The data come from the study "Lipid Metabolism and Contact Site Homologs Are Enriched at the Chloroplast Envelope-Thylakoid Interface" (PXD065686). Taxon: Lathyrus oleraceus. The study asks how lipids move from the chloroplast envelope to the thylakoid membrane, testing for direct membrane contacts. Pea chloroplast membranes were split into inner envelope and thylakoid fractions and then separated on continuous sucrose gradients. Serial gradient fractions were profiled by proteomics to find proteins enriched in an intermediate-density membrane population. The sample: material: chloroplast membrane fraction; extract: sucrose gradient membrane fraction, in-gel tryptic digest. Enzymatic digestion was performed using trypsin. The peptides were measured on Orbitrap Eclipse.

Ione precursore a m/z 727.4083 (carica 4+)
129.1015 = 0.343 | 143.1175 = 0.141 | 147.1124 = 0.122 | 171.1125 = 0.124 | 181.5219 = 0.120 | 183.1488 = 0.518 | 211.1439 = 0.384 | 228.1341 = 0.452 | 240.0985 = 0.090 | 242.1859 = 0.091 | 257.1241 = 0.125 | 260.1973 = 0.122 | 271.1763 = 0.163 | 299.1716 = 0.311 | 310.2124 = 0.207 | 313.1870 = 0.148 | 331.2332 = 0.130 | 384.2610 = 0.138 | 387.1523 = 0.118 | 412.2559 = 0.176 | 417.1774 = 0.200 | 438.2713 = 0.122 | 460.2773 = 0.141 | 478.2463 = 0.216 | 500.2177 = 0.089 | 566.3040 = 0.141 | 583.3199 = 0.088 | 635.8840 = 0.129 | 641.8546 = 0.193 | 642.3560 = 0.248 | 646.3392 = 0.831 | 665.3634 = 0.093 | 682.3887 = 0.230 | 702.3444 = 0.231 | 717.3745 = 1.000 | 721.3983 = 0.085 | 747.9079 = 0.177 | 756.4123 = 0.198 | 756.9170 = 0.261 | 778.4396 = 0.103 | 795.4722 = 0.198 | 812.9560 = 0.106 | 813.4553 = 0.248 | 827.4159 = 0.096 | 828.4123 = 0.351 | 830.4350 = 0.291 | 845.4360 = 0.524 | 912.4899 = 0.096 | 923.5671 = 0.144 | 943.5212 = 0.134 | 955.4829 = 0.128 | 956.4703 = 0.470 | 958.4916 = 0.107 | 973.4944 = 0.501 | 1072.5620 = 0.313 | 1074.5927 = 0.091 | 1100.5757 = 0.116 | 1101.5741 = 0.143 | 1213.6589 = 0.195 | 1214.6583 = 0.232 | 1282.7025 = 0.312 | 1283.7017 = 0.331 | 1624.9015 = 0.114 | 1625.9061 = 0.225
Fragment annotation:
ion	m/z
y7	717.3745
y6	646.3392
y8	845.4360
int LP-CO	183.1488
y9	973.4944
y9-NH3	956.4703
b3	228.1341
int LP	211.1439
y8-NH3	828.4123
y1-H2O	129.1015
y12 isotope	1283.7017
y10	1072.5620
y12	1282.7025
b4	299.1716
b16²⁺ isotope	756.9170
y12²⁺ isotope	642.3560
y23³⁺	813.4553
b8	682.3887
y9-H2O²⁺	478.2463
int PIV	310.2124
int PGFD	417.1774
b16²⁺	756.4123
b9	795.4722
y12²⁺	641.8546
b16-NH3²⁺	747.9079
b5	412.2559
a4	271.1763
int AGAI	313.1870
b10	923.5671
a2	143.1175
y4	460.2773
a5	384.2610
y3	331.2332
y9-H2O	955.4829
int QQ	257.1241
b2	171.1125
y1	147.1124
int PIVQ	438.2713
y2	260.1973
int AGEE	387.1523
b17	1624.9015
b17²⁺	812.9560
b9-NH3	778.4396
b8-NH3	665.3634
y2-H2O	242.1859
b7	583.3199
Proposed peptides: {"VAGAIGNVLKPGFDTALPIVQQAGEEALK": "high, 99%"}
PTMs: none; Calculated mass: 2905.5913 Da; Error: +4.4 ppm; Intensity explained: 82%; Cleavages seen: 20 of 28; Protein: Rhodanese domain-containing protein (KIW84_041506, A0A9D5ARN7); Measured neutral mass: 2905.604 Da; Residues whose order the peaks leave open: V1-A2, P11-A16, P18-I19, G24-E25